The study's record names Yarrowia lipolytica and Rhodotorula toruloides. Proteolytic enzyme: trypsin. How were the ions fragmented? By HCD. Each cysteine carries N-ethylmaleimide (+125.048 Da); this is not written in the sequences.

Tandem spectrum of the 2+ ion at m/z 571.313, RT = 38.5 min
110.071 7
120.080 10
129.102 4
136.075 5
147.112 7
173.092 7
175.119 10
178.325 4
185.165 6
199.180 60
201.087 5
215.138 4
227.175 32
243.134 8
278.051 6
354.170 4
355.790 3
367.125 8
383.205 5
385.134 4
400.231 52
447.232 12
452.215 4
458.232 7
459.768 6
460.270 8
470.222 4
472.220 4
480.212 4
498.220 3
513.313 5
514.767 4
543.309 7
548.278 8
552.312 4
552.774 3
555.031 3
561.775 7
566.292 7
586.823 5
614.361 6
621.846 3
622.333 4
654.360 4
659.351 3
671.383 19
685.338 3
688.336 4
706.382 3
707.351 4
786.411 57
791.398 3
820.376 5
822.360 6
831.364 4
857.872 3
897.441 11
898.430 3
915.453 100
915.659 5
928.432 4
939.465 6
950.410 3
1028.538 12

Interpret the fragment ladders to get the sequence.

Precursor: m/z 571.313; charge: 2+; neutral mass: 1140.611 Da.

y ions read from the C-terminal end; the starting point is water plus a proton (19.018):
y1 175.119: +156.101 = R
y3 400.231: +225.112 = a mass that would fit P + Q
y4 513.313: +113.082 = L/I
y5 614.361: +101.048 = T
y6 671.383: +57.022 = G
y7 786.411: +115.028 = D
y8 915.453: +129.042 = E
y9 1028.538: +113.085 = L/I
From: last y ion; to: whole peptide (MH+); difference: 113.08 = L/I

These singly charged ions give only part of the sequence: LLEDGTL[225.112 Da]R. L stands for leucine or isoleucine, which have the same mass.

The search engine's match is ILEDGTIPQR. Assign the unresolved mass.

PQ accounts for the 225.112 gap (calc. 225.111).
The whole peptide comes to 1140.614 Da, against 1140.611 measured.

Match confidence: high
Labelled peaks: 915.453 (y8); 199.180 (a2); 786.411 (y7); 400.231 (y3); 227.175 (b2); 671.383 (y6); 1028.538 (y9); 897.441 (y8-H2O); 175.119 (y1); 243.134 (int LE); 458.232 (y8++); 614.361 (y5); 513.313 (y4); 383.205 (y3-NH3); 215.138 (int TI); 654.360 (y6-NH3); 514.767 (y9++); 898.430 (y8-NH3)